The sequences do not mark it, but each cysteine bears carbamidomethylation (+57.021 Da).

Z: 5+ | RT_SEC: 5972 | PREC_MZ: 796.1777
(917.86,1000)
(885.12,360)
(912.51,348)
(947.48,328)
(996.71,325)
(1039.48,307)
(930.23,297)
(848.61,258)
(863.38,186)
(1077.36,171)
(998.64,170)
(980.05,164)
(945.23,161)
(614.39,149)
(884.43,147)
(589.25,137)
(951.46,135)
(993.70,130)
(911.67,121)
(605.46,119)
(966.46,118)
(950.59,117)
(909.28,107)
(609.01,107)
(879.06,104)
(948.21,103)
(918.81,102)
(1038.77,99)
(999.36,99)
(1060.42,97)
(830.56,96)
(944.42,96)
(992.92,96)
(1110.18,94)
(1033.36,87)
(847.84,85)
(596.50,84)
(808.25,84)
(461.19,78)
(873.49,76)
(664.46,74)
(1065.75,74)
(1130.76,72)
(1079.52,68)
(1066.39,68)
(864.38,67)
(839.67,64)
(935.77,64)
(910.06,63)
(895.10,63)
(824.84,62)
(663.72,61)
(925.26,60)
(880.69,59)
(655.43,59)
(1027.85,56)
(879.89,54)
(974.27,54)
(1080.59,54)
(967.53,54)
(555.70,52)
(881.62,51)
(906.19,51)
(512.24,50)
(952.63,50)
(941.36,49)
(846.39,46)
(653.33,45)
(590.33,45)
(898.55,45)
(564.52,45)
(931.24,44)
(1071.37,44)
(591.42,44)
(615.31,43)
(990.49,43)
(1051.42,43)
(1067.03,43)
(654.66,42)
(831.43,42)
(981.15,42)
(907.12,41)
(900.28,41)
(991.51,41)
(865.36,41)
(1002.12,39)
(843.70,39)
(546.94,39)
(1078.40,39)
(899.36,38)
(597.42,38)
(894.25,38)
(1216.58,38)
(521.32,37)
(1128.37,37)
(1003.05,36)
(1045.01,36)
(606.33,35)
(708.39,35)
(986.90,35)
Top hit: THM[Oxidation]GPLEDSGSVVYLRPETAQGHFVNFQNCQQASR 0.99
PTMs: oxidation on M3; Chemical formula: C169H258N52O56S2; Theoretical neutral mass: 3975.8381 Da; Precursor mass error: +3.5 ppm; Protein match: Glycine--tRNA ligase (glyQS, Q6MNT9); Protein positions: 134-168; Taxon: Bdellovibrio bacteriovorus
Annotated peaks: y4 = 461.19; y5 = 589.25; y7 = 863.38; y19++ = 1110.18; y23+++ = 917.86; y24+++ = 950.59; y26+++ = 998.64; b6 = 653.33; b11 = 1128.37; b12++ = 614.39; b25+++ = 909.28; b26+++ = 947.48; b9-H2O = 966.46; y5 isotope = 590.33; y7 isotope = 864.38; b9-H2O isotope = 967.53

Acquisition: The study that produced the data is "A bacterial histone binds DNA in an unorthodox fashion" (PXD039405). Conditions of this sample: organism: Bdellovibrio bacteriovorus; material: cells; extract: sucrose gradient top fraction (soluble cytosolic proteins); method: LTQ Orbitrap Velos, CID, 120 min stepped gradient. The proteins were cleaved with trypsin. The experiment used CID for fragmentation. The fragment scans are low resolution (about ±0.5 m/z).